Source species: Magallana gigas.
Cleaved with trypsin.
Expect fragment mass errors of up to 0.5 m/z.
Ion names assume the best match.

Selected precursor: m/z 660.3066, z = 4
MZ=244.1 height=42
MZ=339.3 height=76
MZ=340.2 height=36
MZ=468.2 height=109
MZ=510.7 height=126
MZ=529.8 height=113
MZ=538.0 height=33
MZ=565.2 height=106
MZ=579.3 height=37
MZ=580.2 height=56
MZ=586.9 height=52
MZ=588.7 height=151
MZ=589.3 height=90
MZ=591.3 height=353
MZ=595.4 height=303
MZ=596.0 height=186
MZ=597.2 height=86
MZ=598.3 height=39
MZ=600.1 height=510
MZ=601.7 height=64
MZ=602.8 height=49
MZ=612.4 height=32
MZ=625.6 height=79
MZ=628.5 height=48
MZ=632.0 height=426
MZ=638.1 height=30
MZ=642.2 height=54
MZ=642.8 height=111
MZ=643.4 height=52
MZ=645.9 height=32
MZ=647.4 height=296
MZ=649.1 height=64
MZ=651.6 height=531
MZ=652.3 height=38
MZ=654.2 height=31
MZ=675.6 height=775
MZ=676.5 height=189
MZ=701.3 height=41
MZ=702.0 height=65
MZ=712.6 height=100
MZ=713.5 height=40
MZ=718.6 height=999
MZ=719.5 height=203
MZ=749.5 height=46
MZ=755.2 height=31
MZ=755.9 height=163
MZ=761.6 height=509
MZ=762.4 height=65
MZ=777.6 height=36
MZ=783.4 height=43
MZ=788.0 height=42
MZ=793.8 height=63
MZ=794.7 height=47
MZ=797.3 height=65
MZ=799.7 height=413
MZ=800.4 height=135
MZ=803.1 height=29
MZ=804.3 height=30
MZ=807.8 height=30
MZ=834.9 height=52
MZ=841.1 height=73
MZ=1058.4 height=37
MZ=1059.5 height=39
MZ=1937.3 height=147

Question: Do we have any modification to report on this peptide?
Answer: No, nothing to report.

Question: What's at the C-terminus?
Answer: R = arginine.

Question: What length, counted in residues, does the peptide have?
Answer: A total of 21 residues.

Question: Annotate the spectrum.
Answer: b3-H2O (339.3); b4-H2O or y11^3 (468.2); y12^3 (510.7); y8^2 (538.0); y13^3 (565.2); y14^3 or y4 (588.7); y9^2 (601.7); y15^3 (632.0); b11-H2O^2 (645.9); y16^3 (675.6); y11^2 (701.3); y17-H2O^3 (712.6); y17^3 or b12^2 (718.6); y18^3 (761.6); y19^3 (799.7)

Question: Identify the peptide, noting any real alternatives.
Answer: ELNEEMEAYKAQQEELDEQRR
Chance of being right: 0.98